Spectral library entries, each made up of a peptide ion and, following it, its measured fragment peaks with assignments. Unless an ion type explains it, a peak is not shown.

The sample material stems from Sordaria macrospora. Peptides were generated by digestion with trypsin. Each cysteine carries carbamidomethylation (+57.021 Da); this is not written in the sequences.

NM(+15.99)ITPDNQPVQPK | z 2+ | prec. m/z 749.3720
129.103 6 y1-H2O
147.112 3 y1
198.087 7 b2-CH4SO
215.139 5 int(IT)
226.155 5 y2-H2O
233.130 2 int(M(+15.99)I-CO)
244.165 26 y2
245.059 8 b2-NH3
261.127 3 int(M(+15.99)I)
262.085 87 b2
311.173 8 b3-CH4SO
325.189 8 int(QPV)
327.130 1 int(PDN)
347.174 2 a3
354.214 5 y3-H2O
355.198 7 y3-NH3
357.158 2 b3-H2O
358.143 1 b3-NH3
362.175 2 int(M(+15.99)IT)
372.222 4 y3
375.169 21 b3
412.217 4 b4-CH4SO
455.189 9 int(PDNQ)
458.205 4 b4-H2O
459.189 5 b4-NH3
476.218 16 b4
511.769 4 y9²⁺
551.316 1 y5-NH3
568.344 24 y5
651.310 5 int(PDNQPV)
679.374 2 y6-NH3
810.451 8 y7
1005.492 6 y9-NH3
1022.527 100 y9
1106.545 1 y10-NH3
1123.574 39 y10
1236.656 19 y11
Confidence: 0.99

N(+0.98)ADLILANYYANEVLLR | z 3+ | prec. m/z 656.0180
136.074 100 imm. Y
159.076 16 a2
175.119 14 y1
186.088 10 int(AN)
187.071 9 b2
229.120 8 int(DL)
288.202 8 y2
302.099 36 b3
397.166 10 b4-H2O
401.285 12 y3
415.178 9 b4
500.351 14 y4
743.440 53 y6
814.476 78 y7
977.538 22 y8
Confidence: 0.85